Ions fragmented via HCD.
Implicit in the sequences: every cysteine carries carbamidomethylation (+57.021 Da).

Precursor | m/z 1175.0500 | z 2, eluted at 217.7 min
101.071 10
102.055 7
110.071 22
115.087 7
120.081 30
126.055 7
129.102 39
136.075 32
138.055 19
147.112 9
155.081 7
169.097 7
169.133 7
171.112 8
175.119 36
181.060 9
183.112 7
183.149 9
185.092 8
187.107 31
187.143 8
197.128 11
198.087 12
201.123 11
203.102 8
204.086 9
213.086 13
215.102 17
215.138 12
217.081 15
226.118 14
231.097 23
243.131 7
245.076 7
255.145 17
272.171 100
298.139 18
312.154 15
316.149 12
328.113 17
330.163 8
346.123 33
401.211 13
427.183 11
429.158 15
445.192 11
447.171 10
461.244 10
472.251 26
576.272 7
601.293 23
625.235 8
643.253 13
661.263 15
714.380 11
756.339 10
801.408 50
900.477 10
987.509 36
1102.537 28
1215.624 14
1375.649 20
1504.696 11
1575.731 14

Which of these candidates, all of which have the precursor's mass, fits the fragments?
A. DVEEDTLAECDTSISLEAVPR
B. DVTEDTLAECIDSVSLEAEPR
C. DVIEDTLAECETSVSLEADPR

B. b and y ions matched in the spectrum: 3 for A, 18 for B and 3 for C.

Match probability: 0.90
Fragment annotation:
102.055 → imm. E
175.119 → y1
183.112 → internal-VT-H2O
187.107 → a2
187.143 → internal-TL-CO
197.128 → internal-TL-H2O
201.123 → internal-VT
203.102 → internal-TE-CO
213.086 → internal-TE-H2O
215.102 → b2
215.138 → internal-TL
217.081 → internal-DT
231.097 → internal-TE
243.131 → internal-LE
245.076 → internal-ED
255.145 → y2-NH3
272.171 → y2
298.139 → b3-H2O
312.154 → internal-VTE-H2O
316.149 → b3
328.113 → internal-TED-H2O
330.163 → internal-VTE
346.123 → internal-TED
401.211 → y3
427.183 → b4-H2O
445.192 → b4
447.171 → internal-TEDT
472.251 → y4
601.293 → y5
643.253 → b6-H2O
661.263 → b6
714.380 → y6
756.339 → b7-H2O
801.408 → y7
900.477 → y8
987.509 → y9
1102.537 → y10
1215.624 → y11
1375.649 → y12
1504.696 → y13
1575.731 → y14